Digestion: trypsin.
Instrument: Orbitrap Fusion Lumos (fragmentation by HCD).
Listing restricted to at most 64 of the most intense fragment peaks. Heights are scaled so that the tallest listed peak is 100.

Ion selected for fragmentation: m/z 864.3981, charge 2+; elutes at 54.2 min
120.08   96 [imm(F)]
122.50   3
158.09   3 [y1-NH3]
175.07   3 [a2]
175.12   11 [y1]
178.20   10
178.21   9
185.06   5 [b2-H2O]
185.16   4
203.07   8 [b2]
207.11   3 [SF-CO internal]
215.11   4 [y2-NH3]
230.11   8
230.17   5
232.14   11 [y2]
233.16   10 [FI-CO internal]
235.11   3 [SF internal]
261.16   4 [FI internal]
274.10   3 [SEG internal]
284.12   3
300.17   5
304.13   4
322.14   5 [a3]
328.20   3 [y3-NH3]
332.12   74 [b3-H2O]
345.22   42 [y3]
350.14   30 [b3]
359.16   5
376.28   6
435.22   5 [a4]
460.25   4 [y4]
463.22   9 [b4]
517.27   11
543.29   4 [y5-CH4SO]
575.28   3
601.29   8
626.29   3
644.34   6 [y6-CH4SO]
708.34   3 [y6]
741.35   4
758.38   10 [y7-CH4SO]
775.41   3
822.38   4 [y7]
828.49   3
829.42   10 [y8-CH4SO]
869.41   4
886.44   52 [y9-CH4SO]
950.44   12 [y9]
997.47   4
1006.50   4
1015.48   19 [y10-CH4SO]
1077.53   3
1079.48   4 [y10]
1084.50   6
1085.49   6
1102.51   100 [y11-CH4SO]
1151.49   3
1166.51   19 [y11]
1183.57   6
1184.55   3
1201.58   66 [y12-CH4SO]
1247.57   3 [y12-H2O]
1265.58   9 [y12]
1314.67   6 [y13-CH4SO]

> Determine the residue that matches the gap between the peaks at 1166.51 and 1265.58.
A residue mass of 99.07, that of valine (V), matches the observed gap of 99.07.

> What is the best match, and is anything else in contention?
DSFIVSEGANTM[Oxidation]DIGR (confidence 99%)

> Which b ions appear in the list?
b2, b3 and b4.

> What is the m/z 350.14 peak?
Assignment for m/z 350.14: b3, i.e. the first 3 residues (DSF), charge 1+.